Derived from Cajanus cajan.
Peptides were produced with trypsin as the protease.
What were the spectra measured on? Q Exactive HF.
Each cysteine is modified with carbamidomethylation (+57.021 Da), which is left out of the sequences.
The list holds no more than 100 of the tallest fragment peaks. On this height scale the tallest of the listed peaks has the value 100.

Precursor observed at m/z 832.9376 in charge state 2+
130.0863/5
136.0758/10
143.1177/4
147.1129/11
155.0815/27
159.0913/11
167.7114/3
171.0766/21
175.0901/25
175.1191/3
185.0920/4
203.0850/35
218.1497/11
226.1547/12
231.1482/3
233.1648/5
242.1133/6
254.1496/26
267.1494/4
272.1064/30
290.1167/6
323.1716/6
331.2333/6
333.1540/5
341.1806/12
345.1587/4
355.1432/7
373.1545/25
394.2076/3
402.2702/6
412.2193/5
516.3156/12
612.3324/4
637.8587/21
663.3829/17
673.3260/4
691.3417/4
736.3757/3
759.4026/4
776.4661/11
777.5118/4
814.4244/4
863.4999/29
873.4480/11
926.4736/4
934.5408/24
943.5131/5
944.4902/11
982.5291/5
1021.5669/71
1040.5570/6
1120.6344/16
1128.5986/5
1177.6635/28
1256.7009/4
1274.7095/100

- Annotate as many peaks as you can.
  1274.7095: y13, 1021.5669: y10, 203.0850: b2, 272.1064: b3-H2O, 863.4999: y8, 1177.6635: y12, 155.0815: int. PG, 254.1496: int. PGV, 175.0901: a2, 373.1545: b4-H2O, 934.5408: y9, 637.8587: y13^2+, 663.3829: y6, 1120.6344: y11, 516.3156: y5, 341.1806: int. PGVS, 147.1129: y1, 776.4661: y7, 218.1497: y2, 331.2333: y3, 290.1167: b3, 402.2702: y4, 130.0863: y1-NH3, 412.2193: int. PGVSA, 333.1540: int. FNA, 1256.7009: y13-H2O

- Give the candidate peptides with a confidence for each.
  MASTPGVSASLFNALAK
Conf.: confident